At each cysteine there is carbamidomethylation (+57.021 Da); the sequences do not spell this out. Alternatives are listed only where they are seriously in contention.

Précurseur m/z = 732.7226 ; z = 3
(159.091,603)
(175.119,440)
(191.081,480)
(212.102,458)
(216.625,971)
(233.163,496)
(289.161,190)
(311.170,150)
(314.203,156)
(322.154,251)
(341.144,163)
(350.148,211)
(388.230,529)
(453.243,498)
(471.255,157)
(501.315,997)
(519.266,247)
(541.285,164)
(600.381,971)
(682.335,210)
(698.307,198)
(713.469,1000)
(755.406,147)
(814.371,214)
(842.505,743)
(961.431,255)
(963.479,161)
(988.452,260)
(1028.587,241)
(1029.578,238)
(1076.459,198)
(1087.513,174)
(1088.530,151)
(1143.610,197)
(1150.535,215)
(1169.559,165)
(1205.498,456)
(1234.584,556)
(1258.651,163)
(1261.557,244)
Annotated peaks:
y1: 175.119
y2: 289.161
y3: 388.230
y4: 501.315
y5: 600.381
y6: 713.469
y7: 842.505
y8: 1028.587
y9: 1143.610
b5: 471.255
b2-H2O: 212.102
b4-NH3: 341.144
b5-H2O: 453.243
b12-H2O: 1150.535
internal PNV: 311.170
immonium W: 159.091
Putative peptide: QTAGLPNVSANDWELVLVNR - 90%
Modifications: none | Calculated monoisotopic mass: 2195.1335 Da | Intensity explained: 53% | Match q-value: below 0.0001 | Observed mass: 2195.146 Da | Residues whose order the peaks leave open: Q1-L5, P6-N11

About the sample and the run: Biological source: Streptococcus mutans serotype C. Conditions of this sample: material: cytoplasmic membrane; medium: Terleckyj defined medium; genotype: sfp deletion. Cleaved with trypsin. Data acquired on Q Exactive HF.